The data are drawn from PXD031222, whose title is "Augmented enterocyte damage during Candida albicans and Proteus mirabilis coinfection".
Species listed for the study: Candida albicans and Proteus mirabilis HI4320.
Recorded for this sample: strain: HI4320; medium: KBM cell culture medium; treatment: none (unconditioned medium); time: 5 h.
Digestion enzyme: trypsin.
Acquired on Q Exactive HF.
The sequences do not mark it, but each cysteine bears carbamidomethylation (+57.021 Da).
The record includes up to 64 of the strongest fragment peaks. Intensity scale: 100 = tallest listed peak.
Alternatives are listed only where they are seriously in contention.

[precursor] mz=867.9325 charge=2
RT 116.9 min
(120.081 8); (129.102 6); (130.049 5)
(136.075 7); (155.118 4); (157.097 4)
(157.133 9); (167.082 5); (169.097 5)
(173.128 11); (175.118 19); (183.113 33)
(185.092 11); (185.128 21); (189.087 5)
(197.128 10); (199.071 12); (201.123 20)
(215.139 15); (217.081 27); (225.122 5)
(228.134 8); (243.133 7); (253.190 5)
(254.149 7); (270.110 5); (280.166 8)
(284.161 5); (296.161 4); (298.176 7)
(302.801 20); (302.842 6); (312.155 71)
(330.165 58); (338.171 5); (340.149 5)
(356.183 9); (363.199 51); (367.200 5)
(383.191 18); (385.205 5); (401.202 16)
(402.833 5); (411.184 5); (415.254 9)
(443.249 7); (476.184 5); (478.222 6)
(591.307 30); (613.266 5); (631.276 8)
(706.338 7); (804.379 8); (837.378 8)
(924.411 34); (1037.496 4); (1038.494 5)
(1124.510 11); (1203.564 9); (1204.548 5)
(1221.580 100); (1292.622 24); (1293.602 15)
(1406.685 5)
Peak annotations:
157.097	internal-PS-CO
157.133	internal-IA-CO
167.082	internal-PS-H2O
169.097	internal-AP
173.128	a2
175.118	y1
183.113	b2-H2O
185.092	internal-PS
185.128	internal-IA
189.087	internal-ST
199.071	internal-SE-H2O
201.123	b2
215.139	internal-EI-CO
217.081	internal-SE
225.122	internal-EI-H2O
243.133	internal-EI
280.166	internal-PSI-H2O
298.176	internal-PSI
312.155	b3-H2O
330.165	b3
363.199	y3
385.205	internal-PSIS
401.202	internal-SEIA
415.254	a4
443.249	b4
478.222	y4
591.307	y5
631.276	internal-PSISMD
706.338	y6
837.378	y7
924.411	y8
1037.496	y9
1038.494	y9 isotope
1124.510	y10
1203.564	y11-H2O
1204.548	y11-NH3
1221.580	y11
1292.622	y12
First choice: LSEIAPSISMDIDSTR - secure, 99%
PTMs: none
Error: -0.1 ppm
Explained intensity: 79%
Backbone bonds with an ion: 13 of 15
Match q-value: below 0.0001
Protein match: Iron ABC transporter, substrate-binding protein (PMI2957, B4EZW8)
Location: 132-147
Residues the ladder does not order: L1-S2, S14-T15